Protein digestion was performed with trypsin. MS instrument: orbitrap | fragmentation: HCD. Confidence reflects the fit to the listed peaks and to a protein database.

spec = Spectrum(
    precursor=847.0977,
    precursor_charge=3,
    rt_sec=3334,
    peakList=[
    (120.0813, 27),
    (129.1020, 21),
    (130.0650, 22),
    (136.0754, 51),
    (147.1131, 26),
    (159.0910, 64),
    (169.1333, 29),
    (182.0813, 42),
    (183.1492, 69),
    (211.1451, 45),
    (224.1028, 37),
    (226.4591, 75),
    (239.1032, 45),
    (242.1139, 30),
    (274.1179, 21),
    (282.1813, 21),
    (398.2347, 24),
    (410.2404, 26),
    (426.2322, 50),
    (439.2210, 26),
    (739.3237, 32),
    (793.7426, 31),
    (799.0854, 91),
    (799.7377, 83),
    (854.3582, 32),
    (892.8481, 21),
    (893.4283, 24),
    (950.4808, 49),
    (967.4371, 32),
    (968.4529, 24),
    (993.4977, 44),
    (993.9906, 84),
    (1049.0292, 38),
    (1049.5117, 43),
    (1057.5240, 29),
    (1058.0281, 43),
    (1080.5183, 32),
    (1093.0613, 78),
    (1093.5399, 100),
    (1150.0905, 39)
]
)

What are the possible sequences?
- GSPLAQSLQQALQHLIDNGEYEK - 99%

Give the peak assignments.
129.1020 (y1-H2O+), 136.0754 (Imm-Y), 147.1131 (y1+), 224.1028 (b3-H2O+), 242.1139 (b3+), 282.1813 (internal-PLA), 410.2404 (internal-PLAQ), 426.2322 (b5+), 439.2210 (y3+), 739.3237 (y6+), 854.3582 (y7+), 893.4283 (y15++), 967.4371 (y8+), 993.4977 (y17++), 993.9906 (y17++ iso1), 1049.0292 (y18-NH3++), 1057.5240 (y18++), 1058.0281 (y18++ iso1), 1080.5183 (y9+), 1093.0613 (y19++)